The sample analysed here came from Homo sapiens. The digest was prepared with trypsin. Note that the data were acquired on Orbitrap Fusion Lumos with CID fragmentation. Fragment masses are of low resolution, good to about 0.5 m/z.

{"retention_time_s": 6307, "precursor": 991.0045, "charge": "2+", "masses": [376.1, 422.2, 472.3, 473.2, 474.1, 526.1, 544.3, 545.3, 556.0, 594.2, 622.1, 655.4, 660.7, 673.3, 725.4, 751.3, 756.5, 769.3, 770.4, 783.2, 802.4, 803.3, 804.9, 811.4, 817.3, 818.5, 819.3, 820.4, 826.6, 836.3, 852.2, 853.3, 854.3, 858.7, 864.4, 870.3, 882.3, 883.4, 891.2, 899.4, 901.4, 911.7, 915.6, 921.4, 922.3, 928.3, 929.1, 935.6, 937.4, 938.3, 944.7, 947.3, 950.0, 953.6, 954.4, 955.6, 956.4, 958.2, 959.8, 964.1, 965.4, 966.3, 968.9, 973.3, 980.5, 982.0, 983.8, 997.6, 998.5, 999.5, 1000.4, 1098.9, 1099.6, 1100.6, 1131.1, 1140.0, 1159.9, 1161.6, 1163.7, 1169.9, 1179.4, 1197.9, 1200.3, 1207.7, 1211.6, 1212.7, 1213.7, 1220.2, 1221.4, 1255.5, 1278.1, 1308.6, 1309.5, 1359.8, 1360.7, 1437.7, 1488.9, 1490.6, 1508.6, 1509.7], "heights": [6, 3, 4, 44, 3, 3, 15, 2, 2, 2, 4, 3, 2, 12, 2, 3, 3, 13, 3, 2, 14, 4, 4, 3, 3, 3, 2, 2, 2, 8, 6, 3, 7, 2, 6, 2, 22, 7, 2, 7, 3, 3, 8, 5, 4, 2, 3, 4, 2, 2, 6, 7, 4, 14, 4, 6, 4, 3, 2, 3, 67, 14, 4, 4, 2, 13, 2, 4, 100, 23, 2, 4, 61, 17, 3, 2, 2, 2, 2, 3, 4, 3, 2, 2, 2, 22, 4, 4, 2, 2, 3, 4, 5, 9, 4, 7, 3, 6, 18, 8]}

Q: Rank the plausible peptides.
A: AEEYEFLTPVEEAPK[TMT6plex] (near certain)

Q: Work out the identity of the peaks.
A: y2 (473.2), y2 isotope (474.1), y3 (544.3), y3 isotope (545.3), a5 (594.2), y4-H2O (655.4), y4 (673.3), b6-H2O (751.3), b6 (769.3), b6 isotope (770.4), y5 (802.4), y5 isotope (803.3), a7 (854.3), b7-H2O (864.4), b7 (882.3), y6 (901.4), b8-H2O (965.4), b8-H2O isotope (966.3), y7-H2O (980.5), precursor-H2O^2+ (982.0), y7 (998.5), y7 isotope (999.5), y8 (1099.6), y8 isotope (1100.6), b10-H2O (1161.6), b10 (1179.4), y9 (1212.7), y9 isotope (1213.7), b11 (1308.6), y10 (1359.8), y10 isotope (1360.7), b12 (1437.7), b13-H2O (1490.6), b13 (1508.6), b13 isotope (1509.7)

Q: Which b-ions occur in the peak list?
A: b6, b7, b10, b11, b12 and b13.

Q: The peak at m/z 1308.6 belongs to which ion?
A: Peak at m/z 1308.6, assigned b11: the first 11 residues (AEEYEFLTPVE), charge 1+.

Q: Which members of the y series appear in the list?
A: y2, y3, y4, y5, y6, y7, y8, y9 and y10.